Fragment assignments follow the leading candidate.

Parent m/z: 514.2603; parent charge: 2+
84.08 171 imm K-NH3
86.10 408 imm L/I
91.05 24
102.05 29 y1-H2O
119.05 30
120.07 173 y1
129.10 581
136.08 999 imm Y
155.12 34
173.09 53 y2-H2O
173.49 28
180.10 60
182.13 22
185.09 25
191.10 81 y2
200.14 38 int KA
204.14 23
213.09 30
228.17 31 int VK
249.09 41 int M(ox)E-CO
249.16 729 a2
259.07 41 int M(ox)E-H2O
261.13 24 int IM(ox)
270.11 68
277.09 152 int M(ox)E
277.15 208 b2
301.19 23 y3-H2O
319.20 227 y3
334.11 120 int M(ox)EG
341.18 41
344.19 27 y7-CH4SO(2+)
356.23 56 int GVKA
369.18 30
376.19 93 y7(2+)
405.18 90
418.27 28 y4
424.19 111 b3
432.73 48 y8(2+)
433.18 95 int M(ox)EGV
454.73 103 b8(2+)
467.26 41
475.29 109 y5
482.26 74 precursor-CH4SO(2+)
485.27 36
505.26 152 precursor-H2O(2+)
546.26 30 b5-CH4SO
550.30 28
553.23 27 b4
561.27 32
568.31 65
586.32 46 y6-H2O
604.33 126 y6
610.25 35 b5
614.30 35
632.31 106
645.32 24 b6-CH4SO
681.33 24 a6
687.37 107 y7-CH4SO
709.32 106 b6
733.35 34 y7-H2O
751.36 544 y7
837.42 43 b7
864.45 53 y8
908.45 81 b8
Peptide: YIM(ox)EGVKAT (99%)
Formula: C45H74N10O15S
Calculated monoisotopic mass: 1026.5056 Da
From protein: E3 ubiquitin-protein ligase RNF114 (RNF114, Q9Y508)
Species: Homo sapiens

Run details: Material from Homo sapiens was analysed. Conditions of this sample: run type: fraction series; strain: SK-N-MC expressing HLA-A*02:01; material: cells; health: Ewing sarcoma; treatment: interferon gamma; dose: 100 IU/mL; time: 24 h; extract: HLA class I peptides (bb7.2 immunoprecipitation); fraction: 4. Sample preparation did not include digestion with a protease. Instrument: Orbitrap Fusion (fragmentation by HCD).